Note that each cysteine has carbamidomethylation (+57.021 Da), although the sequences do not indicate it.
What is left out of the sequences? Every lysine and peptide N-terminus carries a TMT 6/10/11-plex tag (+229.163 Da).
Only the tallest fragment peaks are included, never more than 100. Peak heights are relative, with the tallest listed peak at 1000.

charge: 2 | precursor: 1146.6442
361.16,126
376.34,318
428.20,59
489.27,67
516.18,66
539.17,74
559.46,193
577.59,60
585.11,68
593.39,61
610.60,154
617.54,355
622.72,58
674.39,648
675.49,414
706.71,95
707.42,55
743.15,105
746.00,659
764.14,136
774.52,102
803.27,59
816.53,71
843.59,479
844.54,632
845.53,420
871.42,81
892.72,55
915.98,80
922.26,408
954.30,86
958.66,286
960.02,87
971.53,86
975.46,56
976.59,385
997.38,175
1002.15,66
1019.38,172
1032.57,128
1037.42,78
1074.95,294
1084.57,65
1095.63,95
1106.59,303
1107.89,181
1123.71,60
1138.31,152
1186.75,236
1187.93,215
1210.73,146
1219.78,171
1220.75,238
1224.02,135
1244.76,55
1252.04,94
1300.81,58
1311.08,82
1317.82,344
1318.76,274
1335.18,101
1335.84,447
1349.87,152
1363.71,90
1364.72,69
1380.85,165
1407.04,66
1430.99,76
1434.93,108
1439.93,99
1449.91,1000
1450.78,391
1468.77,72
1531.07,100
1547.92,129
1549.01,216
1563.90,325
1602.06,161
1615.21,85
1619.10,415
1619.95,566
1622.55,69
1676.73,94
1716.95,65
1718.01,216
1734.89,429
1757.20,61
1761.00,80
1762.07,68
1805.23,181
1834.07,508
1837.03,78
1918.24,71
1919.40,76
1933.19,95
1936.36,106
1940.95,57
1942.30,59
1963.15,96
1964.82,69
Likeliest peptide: MVVDAVMMLDDLLQLK
Probability correct: 99%
Could also be: nothing close
Modifications: only the fixed ones
Elemental formula: C96[13C]8H180N20[15N]2O28S3
Intensity explained: 41%
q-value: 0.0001
From protein: T-complex protein 1 subunit eta (CCT7, Q99832)
Taxon: Homo sapiens
Measured neutral mass: 2291.274 Da
Peak labels: 1449.91 b11 | 674.39 b4 | 844.54 b6 | 843.59 y5 | 845.53 b6 M+1 | 1619.10 y12 | 1450.78 b11 M+1 | 617.54 y3 | 1317.82 y9 | 376.34 y1 | 1106.59 b8 | 958.66 y6 | 1318.76 y9 M+1 | 1186.75 y8 | 1187.93 y8 M+1 | 559.46 b3 | 1219.78 b9 | 1547.92 y11 | 361.16 b1 | 774.52 y11++ | 1430.99 y10-H2O | 816.53 a6 | 585.11 y8-H2O++ | 489.27 y2 | 1716.95 y13-NH3 | 1300.81 y9-NH3 | 975.46 b7

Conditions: This one is from Homo sapiens. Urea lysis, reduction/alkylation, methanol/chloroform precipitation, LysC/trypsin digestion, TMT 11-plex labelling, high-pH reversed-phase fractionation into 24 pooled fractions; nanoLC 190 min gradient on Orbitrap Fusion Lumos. Experimental condition: run type: fraction series; strain: Jurkat; material: cells; health: T-cell acute lymphoblastic leukemia cell line; time: 4 hours; tmt channels: vehicle (DMSO) x3, ALV1 1 µM, ALV2 1 µM; fraction: 17. The protease used was trypsin. Note that the data were acquired on Orbitrap Fusion Lumos with CID fragmentation. Fragment masses are of low resolution, good to about 0.5 m/z.